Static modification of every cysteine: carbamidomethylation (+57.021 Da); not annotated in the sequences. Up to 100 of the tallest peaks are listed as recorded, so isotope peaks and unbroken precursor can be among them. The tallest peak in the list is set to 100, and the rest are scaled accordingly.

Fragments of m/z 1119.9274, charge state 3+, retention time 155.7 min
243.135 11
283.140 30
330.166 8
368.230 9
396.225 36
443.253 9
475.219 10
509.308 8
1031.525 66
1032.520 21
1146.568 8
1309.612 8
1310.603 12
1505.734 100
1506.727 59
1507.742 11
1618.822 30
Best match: SLELLGVTDVFGLPGGAILPVYDPLMDASELR (tentative)
Peak annotations:
243.135  int. LE
283.140  int. PGGA
330.166  b3
396.225  int. PGGAI
443.253  b4
475.219  int. PVYD
509.308  int. PGGAIL
1031.525  y9
1032.520  y9 iso1
1146.568  y10
1309.612  y11
1505.734  y13
1506.727  y13 iso1
1507.742  y13 iso2
1618.822  y14

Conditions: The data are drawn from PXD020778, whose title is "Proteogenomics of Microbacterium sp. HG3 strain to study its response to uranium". Sample source (organism): Microbacterium sp. The sample: strain: HG3. Proteins were cut into peptides with trypsin. Instrument | Q Exactive HF.